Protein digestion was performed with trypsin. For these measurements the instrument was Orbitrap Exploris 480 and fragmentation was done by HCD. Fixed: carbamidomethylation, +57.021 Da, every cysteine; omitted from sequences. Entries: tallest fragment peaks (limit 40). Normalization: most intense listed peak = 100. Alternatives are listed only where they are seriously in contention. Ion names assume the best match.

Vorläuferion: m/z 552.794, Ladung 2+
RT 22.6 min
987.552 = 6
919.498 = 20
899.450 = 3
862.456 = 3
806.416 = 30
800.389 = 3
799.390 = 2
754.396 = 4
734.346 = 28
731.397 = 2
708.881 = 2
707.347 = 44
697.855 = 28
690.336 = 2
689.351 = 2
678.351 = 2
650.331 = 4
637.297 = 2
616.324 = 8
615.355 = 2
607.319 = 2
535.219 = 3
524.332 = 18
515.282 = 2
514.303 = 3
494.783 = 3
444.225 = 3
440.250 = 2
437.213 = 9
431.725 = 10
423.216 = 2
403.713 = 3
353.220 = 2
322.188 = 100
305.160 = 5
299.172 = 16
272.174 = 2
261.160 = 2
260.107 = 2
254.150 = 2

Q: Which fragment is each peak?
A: 437.21 = y3 | 650.33 = y5 | 707.35 = y6 | 806.42 = y7 | 403.71 = y7++ | 919.50 = y8 | 299.17 = b3 | 515.28 = y9-H2O++

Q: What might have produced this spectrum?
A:
1. GQLVGVNFDR - good
2. GQLVGVNDFR - speculative
The peaks leave doubt about the order of one residue pair.

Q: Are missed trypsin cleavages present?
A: None present.

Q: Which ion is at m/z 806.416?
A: You are looking at y7 at m/z 806.416, which corresponds to the last 7 residues (VGVNFDR), charge 1+.

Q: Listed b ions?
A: b3.

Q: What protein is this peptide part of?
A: Dipeptidyl-peptidase (MXAN_2498, Q1D9F6), residues 660 to 669.